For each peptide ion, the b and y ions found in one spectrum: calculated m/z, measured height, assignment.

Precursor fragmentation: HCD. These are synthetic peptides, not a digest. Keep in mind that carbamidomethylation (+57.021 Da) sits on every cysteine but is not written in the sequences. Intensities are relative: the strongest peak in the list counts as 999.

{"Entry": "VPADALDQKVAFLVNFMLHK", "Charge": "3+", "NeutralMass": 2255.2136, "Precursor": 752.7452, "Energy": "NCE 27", "moz": [1030.553, 888.476, 789.408, 995.035, 682.341, 1079.080, 197.128, 1219.666, 684.880, 902.003, 1148.629, 1001.560, 937.521, 787.947, 734.414, 147.113, 284.172, 845.461, 519.285, 567.314, 383.193, 501.284], "rel": [999, 742, 664, 498, 478, 456, 441, 418, 391, 390, 352, 339, 322, 303, 295, 294, 289, 279, 253, 187, 184, 154], "assignment": ["y18++", "y7", "y6", "y17++", "b7", "y19++", "b2", "y10", "b13++", "y15++", "y9", "y8", "y16++", "y13++", "b14++", "y1", "y2", "y14++", "b10++", "b6", "b4", "y8++"]}

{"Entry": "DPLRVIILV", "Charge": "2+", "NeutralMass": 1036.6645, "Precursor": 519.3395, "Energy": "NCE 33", "moz": [807.509, 694.425, 231.170, 920.593, 118.086, 581.341, 347.716, 291.174, 482.272, 404.258, 213.087], "rel": [999, 593, 292, 248, 194, 187, 79, 63, 63, 53, 11], "assignment": ["b7", "b6", "y2", "b8", "y1", "b5", "b6++", "b5++", "b4", "b7++", "b2"]}

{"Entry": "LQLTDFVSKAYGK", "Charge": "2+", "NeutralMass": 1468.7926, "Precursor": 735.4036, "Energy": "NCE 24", "moz": [242.150, 1228.657, 1115.573, 614.832, 1014.525, 355.234, 678.862, 718.377, 653.362, 899.499, 204.134, 752.430, 367.198, 1266.673, 438.235, 456.282, 1103.609, 571.309, 817.445, 566.330, 1323.694, 147.113, 558.290, 1032.572], "rel": [999, 800, 614, 486, 258, 239, 237, 237, 231, 224, 211, 127, 115, 109, 96, 76, 74, 73, 72, 55, 54, 52, 42, 21], "assignment": ["b2", "y11", "y10", "y11++", "y9", "b3", "y12++", "b6", "y6", "y8", "y2", "y7", "y3", "b11", "y4", "b4", "b10", "b5", "b7", "y5", "b12", "y1", "y10++", "b9"]}

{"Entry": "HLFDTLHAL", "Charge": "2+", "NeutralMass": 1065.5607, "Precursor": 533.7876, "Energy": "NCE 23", "moz": [432.722, 468.240, 816.425, 251.150, 727.377, 929.509, 340.198, 513.246, 554.330, 614.293, 669.357, 203.139, 864.436, 398.219, 132.102], "rel": [999, 823, 612, 512, 262, 199, 132, 98, 85, 64, 56, 55, 46, 44, 30], "assignment": ["b7++", "b8++", "y7", "b2", "b6", "y8", "y3", "b4", "y5", "b5", "y6", "y2", "b7", "b3", "y1"]}

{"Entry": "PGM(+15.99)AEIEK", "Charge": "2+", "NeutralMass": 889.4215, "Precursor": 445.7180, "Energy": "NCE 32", "moz": [793.376, 147.113, 502.197, 589.319, 155.081, 302.117, 276.155, 736.355, 389.239, 615.281, 373.154, 518.282, 744.323], "rel": [999, 603, 512, 393, 352, 308, 281, 259, 239, 198, 178, 87, 75], "assignment": ["y7", "y1", "b5", "y5", "b2", "b3", "y2", "y6", "y3", "b6", "b4", "y4", "b7"]}

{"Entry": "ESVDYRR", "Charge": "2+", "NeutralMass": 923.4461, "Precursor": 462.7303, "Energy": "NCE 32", "moz": [175.119, 398.209, 217.082, 708.379, 609.310, 354.693, 494.283, 305.159], "rel": [999, 789, 218, 195, 189, 186, 164, 149], "assignment": ["y1", "y6++", "b2", "y5", "y4", "y5++", "y3", "y4++"]}

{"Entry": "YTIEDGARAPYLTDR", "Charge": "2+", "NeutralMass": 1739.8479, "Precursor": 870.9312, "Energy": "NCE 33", "moz": [560.299, 175.119, 1566.743, 617.812, 764.394, 835.431, 265.118, 906.432, 1350.669, 738.876, 977.469, 682.334, 504.278, 789.400, 290.146, 391.194, 531.788, 1237.585, 507.245, 622.272, 667.341, 1451.717, 496.270, 1074.521], "rel": [999, 329, 199, 129, 114, 113, 76, 45, 40, 28, 26, 21, 20, 20, 20, 19, 12, 11, 10, 10, 9, 9, 8, 8], "assignment": ["y10++", "y1", "b14", "y11++", "y6", "y7", "b2", "b8", "b12", "y13++", "b9", "y12++", "y4", "y14++", "y2", "y3", "y9++", "b11", "b4", "b5", "y5", "b13", "y8++", "b10"]}

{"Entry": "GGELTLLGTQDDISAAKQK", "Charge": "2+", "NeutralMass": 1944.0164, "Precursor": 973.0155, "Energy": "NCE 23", "moz": [1261.638, 684.393, 1374.722, 571.309, 860.484, 632.373, 745.457, 1200.574, 794.931, 1085.547, 403.266, 975.511, 744.407, 851.473, 1204.617, 741.414, 474.303, 1313.658, 275.171, 1487.806, 842.462, 1103.569, 357.177, 899.963, 458.225, 545.341, 244.093, 147.113], "rel": [999, 511, 303, 282, 255, 249, 208, 191, 187, 185, 174, 171, 153, 137, 118, 81, 78, 77, 72, 69, 69, 68, 60, 57, 55, 42, 40, 36], "assignment": ["y12", "b7", "y13", "b6", "y8", "y6", "y7", "b12", "y15++", "b11", "y3", "y9", "y14++", "y16++", "y11", "b8", "y4", "b13", "y2", "y14", "b9", "y10", "b4", "b18++", "b5", "y5", "b3", "y1"]}

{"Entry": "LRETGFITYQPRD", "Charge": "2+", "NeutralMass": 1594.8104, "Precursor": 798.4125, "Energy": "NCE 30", "moz": [731.894, 1209.626, 387.199, 1326.632, 779.368, 270.192, 1096.542, 892.452, 1197.590, 817.457, 918.504, 515.257, 1081.568, 399.235, 678.321, 704.373, 1039.521, 557.304], "rel": [999, 661, 578, 570, 482, 389, 364, 350, 338, 302, 244, 230, 207, 191, 184, 142, 134, 71], "assignment": ["b12++", "b10", "y3", "y11", "y6", "b2", "y9", "y7", "y10", "b7", "b8", "y4", "b9", "b3", "y5", "b6", "y8", "b5"]}

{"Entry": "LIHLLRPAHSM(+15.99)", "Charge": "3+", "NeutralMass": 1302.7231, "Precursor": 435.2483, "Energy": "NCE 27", "moz": [539.285, 470.755, 253.085, 364.234, 827.419, 595.827, 940.503, 227.175, 166.053, 558.234, 526.330, 390.144, 373.755, 414.213, 714.335, 914.593, 477.318, 569.846], "rel": [999, 225, 191, 151, 148, 141, 101, 95, 90, 82, 46, 41, 40, 35, 29, 21, 21, 14], "assignment": ["y9++", "y8++", "y2", "b3", "y7", "y10++", "y8", "b2", "y1", "y5", "b9++", "y3", "b6++", "y7++", "y6", "b8", "b4", "b10++"]}

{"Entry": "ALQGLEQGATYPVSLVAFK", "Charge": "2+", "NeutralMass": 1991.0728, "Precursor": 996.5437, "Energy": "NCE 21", "moz": [860.524, 1252.694, 904.483, 1124.635, 740.394, 1023.587, 1380.752, 1509.795, 483.293, 365.218, 868.452, 612.335, 969.500, 1132.563, 1195.672, 797.415, 370.208, 664.403, 464.287, 313.187, 840.454, 294.181, 1679.900, 1627.869, 147.113, 1328.684, 185.128, 1622.879, 577.371, 755.401], "rel": [999, 840, 622, 607, 545, 491, 455, 432, 418, 411, 406, 393, 326, 296, 247, 213, 196, 177, 175, 168, 166, 151, 145, 80, 64, 64, 57, 54, 45, 44], "assignment": ["y8", "y12", "y17++", "y10", "b7", "y9", "y13", "y14", "b5", "y3", "b9", "b6", "b10", "b11", "y11", "b8", "b4", "y6", "y4", "b3", "y16++", "y2", "y16", "b16", "y1", "b13", "b2", "y15", "y5", "y14++"]}

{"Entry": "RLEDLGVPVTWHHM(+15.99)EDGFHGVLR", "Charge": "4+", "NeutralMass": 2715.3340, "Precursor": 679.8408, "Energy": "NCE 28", "moz": [645.309, 684.367, 783.436, 967.460, 393.224, 657.306, 869.399, 514.262, 291.180, 444.293, 725.836, 785.442, 966.457, 918.934, 579.935, 342.687, 581.352, 818.875, 175.119, 484.226, 515.259, 450.738, 627.346, 440.748, 758.357, 678.332, 588.777, 770.905, 908.944, 314.177, 702.375, 663.648, 392.222, 1266.684, 697.339, 1068.502, 546.253, 399.235, 288.203], "rel": [999, 685, 558, 512, 196, 155, 127, 97, 93, 86, 83, 76, 69, 66, 58, 54, 52, 49, 46, 39, 35, 35, 35, 31, 31, 30, 28, 25, 24, 24, 24, 22, 22, 20, 20, 20, 18, 17, 13], "assignment": ["y16+++", "b6", "b7", "y16++", "y7++", "y11++", "y14++", "b4", "y5++", "y4", "y12++", "y7", "b16++", "y15++", "y14+++", "b6++", "y5", "y13++", "y1", "y12+++", "y9++", "y8++", "b5", "b8++", "b19+++", "y17+++", "y10++", "b13++", "b15++", "b5++", "b12++", "b17+++", "b7++", "b11", "y18+++", "b18++", "y13+++", "b3", "y2"]}

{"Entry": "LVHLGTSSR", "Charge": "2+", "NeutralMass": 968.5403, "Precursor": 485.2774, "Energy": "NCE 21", "moz": [379.201, 507.252, 620.336, 350.219, 757.395, 463.303, 428.735, 213.160, 450.231, 520.324, 175.119, 349.183], "rel": [999, 279, 209, 198, 135, 121, 91, 34, 30, 8, 8, 5], "assignment": ["y7++", "y5", "y6", "b3", "y7", "b4", "y8++", "b2", "y4", "b5", "y1", "y3"]}